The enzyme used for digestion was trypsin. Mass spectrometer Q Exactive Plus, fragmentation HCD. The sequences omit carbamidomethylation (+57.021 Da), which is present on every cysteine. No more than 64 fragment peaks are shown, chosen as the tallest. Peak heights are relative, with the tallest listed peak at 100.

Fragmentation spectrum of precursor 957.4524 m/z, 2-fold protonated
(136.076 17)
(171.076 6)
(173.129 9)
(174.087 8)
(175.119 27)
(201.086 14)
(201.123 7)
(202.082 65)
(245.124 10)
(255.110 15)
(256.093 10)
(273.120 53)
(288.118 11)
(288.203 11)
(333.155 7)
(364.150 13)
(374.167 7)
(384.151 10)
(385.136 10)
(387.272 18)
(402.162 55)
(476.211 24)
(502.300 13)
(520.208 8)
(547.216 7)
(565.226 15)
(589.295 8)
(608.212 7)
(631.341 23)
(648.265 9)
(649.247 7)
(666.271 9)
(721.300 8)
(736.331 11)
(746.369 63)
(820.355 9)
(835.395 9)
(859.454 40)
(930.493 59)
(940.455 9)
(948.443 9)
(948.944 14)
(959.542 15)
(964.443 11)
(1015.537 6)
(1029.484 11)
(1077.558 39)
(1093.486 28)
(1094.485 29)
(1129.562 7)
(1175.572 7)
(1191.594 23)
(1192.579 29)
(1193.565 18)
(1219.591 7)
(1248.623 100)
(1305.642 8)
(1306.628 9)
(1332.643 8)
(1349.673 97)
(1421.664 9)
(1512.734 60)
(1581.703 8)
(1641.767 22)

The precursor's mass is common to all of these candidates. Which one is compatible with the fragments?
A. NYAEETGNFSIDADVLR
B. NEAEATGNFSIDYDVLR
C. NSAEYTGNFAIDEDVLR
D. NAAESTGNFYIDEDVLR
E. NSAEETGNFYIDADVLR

Answer: C
Matched b and y ions per candidate: 4 for A, 4 for B, 19 for C, 7 for D and 9 for E.

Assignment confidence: almost certain
Peaks accounted for: [(136.076, "Y immonium"), (174.087, "a2"), (175.119, "y1"), (201.086, "int AE"), (202.082, "b2"), (245.124, "a3"), (255.110, "b3-H2O"), (256.093, "b3-NH3"), (273.120, "b3"), (288.118, "int SAE"), (288.203, "y2"), (333.155, "int NFA"), (364.150, "int AEY"), (374.167, "a4"), (384.151, "b4-H2O"), (385.136, "b4-NH3"), (387.272, "y3"), (402.162, "b4"), (502.300, "y4"), (547.216, "b5-H2O"), (565.226, "b5"), (631.341, "y5"), (648.265, "b6-H2O"), (649.247, "b6-NH3"), (666.271, "b6"), (746.369, "y6"), (859.454, "y7"), (930.493, "y8"), (948.443, "prec-H2O++"), (948.944, "prec-NH3++"), (1077.558, "y9"), (1191.594, "y10"), (1248.623, "y11"), (1332.643, "y12-NH3"), (1349.673, "y12"), (1512.734, "y13"), (1641.767, "y14")]